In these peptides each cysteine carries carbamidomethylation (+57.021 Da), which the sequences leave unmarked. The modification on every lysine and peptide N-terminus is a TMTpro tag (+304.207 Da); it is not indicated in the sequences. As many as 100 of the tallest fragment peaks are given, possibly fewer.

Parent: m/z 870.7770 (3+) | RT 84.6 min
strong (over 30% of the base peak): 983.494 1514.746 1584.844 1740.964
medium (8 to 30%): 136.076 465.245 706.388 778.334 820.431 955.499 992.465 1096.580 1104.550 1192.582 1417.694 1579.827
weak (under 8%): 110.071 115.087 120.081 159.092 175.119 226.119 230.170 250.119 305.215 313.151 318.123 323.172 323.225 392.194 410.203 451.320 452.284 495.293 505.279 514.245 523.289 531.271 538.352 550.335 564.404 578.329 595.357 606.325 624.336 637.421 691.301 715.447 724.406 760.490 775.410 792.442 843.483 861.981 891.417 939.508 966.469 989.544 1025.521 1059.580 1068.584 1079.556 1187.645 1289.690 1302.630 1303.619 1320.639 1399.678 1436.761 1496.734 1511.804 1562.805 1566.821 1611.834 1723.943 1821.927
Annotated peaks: 175.12 = y1 +R | 531.27 = y4 +PVC | 691.30 = y5 +C | 778.33 = y6 +S | 891.42 = y7 +L | 992.47 = y8 +T | 1192.58 = y10 +SL | 1320.64 = y11 +Q | 1417.69 = y12 +P | 1514.75 = y13 +P | 465.25 = b1 +C | 578.33 = b2 +L | 706.39 = b3 +Q | 820.43 = b4 +N | 983.49 = b5 +Y | 1096.58 = b6 +I | 318.12 = y2-NH3 | 514.25 = y4-NH3 | 1302.63 = y11-H2O | 1303.62 = y11-NH3 | 1399.68 = y12-H2O | 1496.73 = y13-H2O | 966.47 = b5-NH3 | 1079.56 = b6-NH3 | 550.34 = a2 | 792.44 = a4 | 955.50 = a5 | 1068.58 = a6 | 226.12 = PQ internal | 313.15 = PQS internal | 323.17 = PPQ internal | 410.20 = PPQS internal | 523.29 = PPQSL internal | 624.34 = PPQSLT internal | 136.08 = imm. Y | 305.22 = cleaved tag
Rank 1: CLQNYIPPQSLTLSCPVCR (near certain, 99%)
Formula: C106[13C]7H185N29[15N]2O33S3
Calculated monoisotopic mass: 2609.3089 Da
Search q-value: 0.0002
Protein match: Tripartite motif-containing protein 3 (Trim3, O70277)

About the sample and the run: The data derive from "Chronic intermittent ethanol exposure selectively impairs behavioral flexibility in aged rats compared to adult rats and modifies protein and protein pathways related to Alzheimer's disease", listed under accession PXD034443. Sample species: Rattus norvegicus. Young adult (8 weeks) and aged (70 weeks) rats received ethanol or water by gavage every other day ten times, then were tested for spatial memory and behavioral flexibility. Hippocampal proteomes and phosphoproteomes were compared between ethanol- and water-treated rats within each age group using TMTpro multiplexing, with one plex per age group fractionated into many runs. Sample details: material: hippocampus; time: young adult (8 weeks old at start); tmt mix: ethanol gavage and water gavage rats; fraction: 12. Protease for the digest: trypsin. The data come from Q Exactive HF.